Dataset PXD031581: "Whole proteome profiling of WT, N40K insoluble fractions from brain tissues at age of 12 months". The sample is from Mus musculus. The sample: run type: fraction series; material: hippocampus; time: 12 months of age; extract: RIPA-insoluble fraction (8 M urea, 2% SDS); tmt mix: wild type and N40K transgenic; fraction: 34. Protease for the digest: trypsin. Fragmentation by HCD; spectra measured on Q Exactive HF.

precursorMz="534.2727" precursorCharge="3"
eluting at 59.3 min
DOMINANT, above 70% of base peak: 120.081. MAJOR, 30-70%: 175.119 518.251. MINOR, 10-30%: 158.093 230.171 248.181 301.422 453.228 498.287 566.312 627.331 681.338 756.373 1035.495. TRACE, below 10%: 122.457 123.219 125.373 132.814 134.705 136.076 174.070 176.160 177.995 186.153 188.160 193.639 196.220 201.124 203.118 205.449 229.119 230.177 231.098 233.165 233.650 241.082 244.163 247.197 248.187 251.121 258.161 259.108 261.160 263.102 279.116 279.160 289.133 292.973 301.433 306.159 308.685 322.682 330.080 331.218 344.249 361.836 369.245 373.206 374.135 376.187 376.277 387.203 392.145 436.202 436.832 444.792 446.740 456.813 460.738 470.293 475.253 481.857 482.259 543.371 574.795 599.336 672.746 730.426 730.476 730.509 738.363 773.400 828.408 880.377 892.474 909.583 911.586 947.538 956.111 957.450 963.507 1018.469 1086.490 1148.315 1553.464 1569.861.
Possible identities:
1) (tmt)-REEEFDLFMR	0.99
PTMs: a TMT 6/10/11-plex tag on the N-terminus; Formula: C68[13C]4H110N17[15N]O21S; Calculated monoisotopic mass: 1599.7918 Da; Explained intensity: 70%; Protein: SWI/SNF-related matrix-associated actin-dependent regulator of chromatin subfamily A member 2 (Smarca2, Q6DIC0); Observed mass: 1599.796 Da; Order not shown by the fragments: none
What each peak is: [(120.08, "immonium F"), (158.09, "y1-17"), (175.12, "y1"), (193.64, "b1^2+"), (201.12, "int. DL-28"), (229.12, "int. DL"), (230.17, "whole tag"), (233.17, "int. LF-28"), (251.12, "int. FM-28"), (258.16, "b2^2+"), (261.16, "int. LF"), (263.10, "int. FD"), (279.12, "int. FM"), (289.13, "y2-17"), (306.16, "y2"), (322.68, "b3^2+"), (374.14, "int. EFD-18"), (376.19, "int. FDL"), (387.20, "b4^2+"), (392.15, "int. EFD"), (436.20, "y3-17"), (453.23, "y3"), (460.74, "b5^2+"), (498.29, "b2-17"), (518.25, "b6^2+"), (566.31, "y4"), (574.80, "b7^2+"), (627.33, "b3-17"), (681.34, "y5"), (756.37, "b4-17"), (773.40, "b4"), (828.41, "y6"), (957.45, "y7"), (1018.47, "b6-17"), (1035.50, "b6"), (1086.49, "y8")]